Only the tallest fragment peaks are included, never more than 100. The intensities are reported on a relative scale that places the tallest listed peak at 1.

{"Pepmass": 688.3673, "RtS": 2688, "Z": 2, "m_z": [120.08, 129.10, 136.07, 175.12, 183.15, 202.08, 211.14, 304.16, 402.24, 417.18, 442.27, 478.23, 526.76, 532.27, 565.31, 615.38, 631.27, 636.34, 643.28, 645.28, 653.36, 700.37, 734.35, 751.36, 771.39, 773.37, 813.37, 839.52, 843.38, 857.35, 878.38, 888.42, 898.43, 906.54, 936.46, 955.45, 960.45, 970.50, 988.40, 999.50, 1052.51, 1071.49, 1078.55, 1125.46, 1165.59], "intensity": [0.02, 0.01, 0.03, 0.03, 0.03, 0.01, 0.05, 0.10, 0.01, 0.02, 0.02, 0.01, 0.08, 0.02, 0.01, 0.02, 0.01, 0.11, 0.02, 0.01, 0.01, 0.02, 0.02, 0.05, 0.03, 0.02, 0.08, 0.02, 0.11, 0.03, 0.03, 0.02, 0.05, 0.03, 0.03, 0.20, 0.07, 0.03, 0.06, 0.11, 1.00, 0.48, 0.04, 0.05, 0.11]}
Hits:
1. IPIPGFDAYGIGR	firm, 99%
Molecular formula: C65H98N16O17; Share of listed intensity explained: 55%; Bond coverage: 9 of 12; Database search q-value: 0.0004; Protein match: Nucleoside phosphorylase domain-containing protein (PPAR00522_LOCUS1252, A0A7S0Y7R1); Residues: 125-137
Ion assignments:
ion	m/z
immonium F	120.08
immonium Y	136.07
y(1)	175.12
a(2)	183.15
b(2)	211.14
y(4)	402.24
internal PGFD	417.18
y(9)²⁺	478.23
y(10)²⁺	526.76
y(5)	565.31
y(6)	636.34
y(7)-NH3	734.35
y(7)	751.36
y(8)	898.43
y(9)	955.45
y(10)	1052.51
y(11)	1165.59

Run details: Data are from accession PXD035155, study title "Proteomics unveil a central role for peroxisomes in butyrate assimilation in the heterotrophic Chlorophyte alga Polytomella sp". This sample is of Polytomella sp. SAG 198.80 origin. Proteins were proteolysed with trypsin. The data come from Q Exactive HF.